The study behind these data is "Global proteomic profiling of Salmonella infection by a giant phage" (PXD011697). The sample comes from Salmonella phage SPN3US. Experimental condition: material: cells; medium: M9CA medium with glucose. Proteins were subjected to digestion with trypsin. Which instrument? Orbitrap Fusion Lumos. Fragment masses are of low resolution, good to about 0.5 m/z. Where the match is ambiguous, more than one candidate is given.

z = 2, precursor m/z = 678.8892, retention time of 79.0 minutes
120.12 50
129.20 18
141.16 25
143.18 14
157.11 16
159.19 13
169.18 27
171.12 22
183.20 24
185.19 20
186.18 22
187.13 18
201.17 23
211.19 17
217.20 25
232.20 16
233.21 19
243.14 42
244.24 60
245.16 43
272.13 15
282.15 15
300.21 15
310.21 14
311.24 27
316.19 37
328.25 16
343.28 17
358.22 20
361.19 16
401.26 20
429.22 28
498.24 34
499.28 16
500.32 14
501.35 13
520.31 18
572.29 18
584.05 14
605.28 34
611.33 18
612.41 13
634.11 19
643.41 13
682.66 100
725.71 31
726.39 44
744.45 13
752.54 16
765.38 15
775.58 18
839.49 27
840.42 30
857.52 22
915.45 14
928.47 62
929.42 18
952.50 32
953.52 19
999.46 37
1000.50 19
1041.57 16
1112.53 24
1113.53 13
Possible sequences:
1. APFIALNMAAIPK, very strong
PTMs: none | Precursor mass error: +0.2 ppm | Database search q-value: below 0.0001 | Measured neutral mass: 1355.764 Da | Residues whose order the peaks leave open: N7-I11, P12-K13
Matched peaks: 120.12 (immonium F), 129.20 (y_1-18), 141.16 (a_2), 169.18 (b_2), 244.24 (y_2), 316.19 (b_3), 401.26 (a_4), 429.22 (b_4), 643.41 (y_12^2+), 744.45 (y_7), 840.42 (b_8-18 or y_8-17), 857.52 (y_8), 928.47 (y_9), 1041.57 (y_10)